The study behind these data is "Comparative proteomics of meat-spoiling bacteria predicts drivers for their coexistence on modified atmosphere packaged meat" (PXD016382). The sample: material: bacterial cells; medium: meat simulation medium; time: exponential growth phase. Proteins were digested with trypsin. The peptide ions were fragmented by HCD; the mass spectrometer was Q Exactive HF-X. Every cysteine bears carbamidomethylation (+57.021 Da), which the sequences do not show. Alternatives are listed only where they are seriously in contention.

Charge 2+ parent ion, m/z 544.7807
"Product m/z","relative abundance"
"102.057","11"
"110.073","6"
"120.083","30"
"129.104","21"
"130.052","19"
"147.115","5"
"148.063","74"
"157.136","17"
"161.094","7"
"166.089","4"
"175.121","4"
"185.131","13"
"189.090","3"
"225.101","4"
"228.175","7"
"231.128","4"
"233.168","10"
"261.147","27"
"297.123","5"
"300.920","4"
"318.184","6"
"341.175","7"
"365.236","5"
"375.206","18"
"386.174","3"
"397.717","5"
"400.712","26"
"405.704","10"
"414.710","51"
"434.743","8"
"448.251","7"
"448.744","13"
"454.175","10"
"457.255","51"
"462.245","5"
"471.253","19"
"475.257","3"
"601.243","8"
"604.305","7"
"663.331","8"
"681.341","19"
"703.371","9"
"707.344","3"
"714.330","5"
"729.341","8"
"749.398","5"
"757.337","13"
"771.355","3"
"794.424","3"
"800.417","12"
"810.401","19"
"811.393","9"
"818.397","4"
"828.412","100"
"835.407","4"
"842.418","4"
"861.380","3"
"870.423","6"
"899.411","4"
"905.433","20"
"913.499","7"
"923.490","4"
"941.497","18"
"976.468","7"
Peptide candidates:
1. VKHSGGDFIE (almost certain)
PTMs: none
Theoretical neutral mass: 1087.5298 Da
Residues the ladder does not order: V1-K2, S4-D7
Peak assignments: imm(E) = 102.057; imm(H) = 110.073; imm(F) = 120.083; y1-H2O = 130.052; y1 = 148.063; int HS = 225.101; b2 = 228.175; y2 = 261.147; b7++ = 341.175; b3 = 365.236; b8-H2O++ = 405.704; b8++ = 414.710; b9-H2O++ = 462.245; b9++ = 471.253; b7-H2O = 663.331; b7 = 681.341; a8 = 800.417; b8-H2O = 810.401; b8-NH3 = 811.393; b8 = 828.412; y8 = 861.380; a9 = 913.499; b9-H2O = 923.490; b9 = 941.497
Probable second peptide in the scan: LASDVEDNVK/2 at m/z 545.28, with y1 = 147.115; b2 = 185.131; y4 = 475.257; y5 = 604.305; y6 = 703.371; y7 = 818.397; y8 = 905.433; y9 = 976.468